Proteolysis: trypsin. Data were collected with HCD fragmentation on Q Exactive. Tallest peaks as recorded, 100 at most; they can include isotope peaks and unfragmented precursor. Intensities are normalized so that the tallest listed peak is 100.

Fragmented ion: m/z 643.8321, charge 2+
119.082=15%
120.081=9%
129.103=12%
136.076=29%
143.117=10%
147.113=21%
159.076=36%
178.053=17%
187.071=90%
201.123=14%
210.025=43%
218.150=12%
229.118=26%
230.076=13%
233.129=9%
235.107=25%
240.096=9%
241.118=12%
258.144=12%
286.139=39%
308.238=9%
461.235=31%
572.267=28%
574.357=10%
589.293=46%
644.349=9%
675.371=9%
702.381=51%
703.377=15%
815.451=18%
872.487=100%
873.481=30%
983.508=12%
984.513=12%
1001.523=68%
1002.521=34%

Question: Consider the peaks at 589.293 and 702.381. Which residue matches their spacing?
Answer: gap=113.088; residue=leucine or isoleucine (L/I); residue mass=113.084

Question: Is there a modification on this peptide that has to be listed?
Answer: No, nothing to report.

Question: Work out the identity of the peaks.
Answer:
| m/z | ion |
|---|---|
| 129.103 | y(1)-H2O |
| 147.113 | y(1) |
| 159.076 | a(2) |
| 187.071 | b(2) |
| 201.123 | y(2)-NH3 |
| 218.150 | y(2) |
| 229.118 | internal VE |
| 258.144 | a(3) |
| 286.139 | b(3) |
| 461.235 | y(4) |
| 572.267 | y(5)-NH3 |
| 589.293 | y(5) |
| 702.381 | y(6) |
| 872.487 | y(8) |
| 983.508 | y(9)-H2O |
| 984.513 | y(9)-H2O isotope |
| 1001.523 | y(9) |
| 1002.521 | y(9) isotope |

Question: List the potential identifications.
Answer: DAVEGLIQNEAK
Reliability: 99%
Close rivals: nothing close

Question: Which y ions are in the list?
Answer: y1, y2, y4, y5, y6, y8 and y9.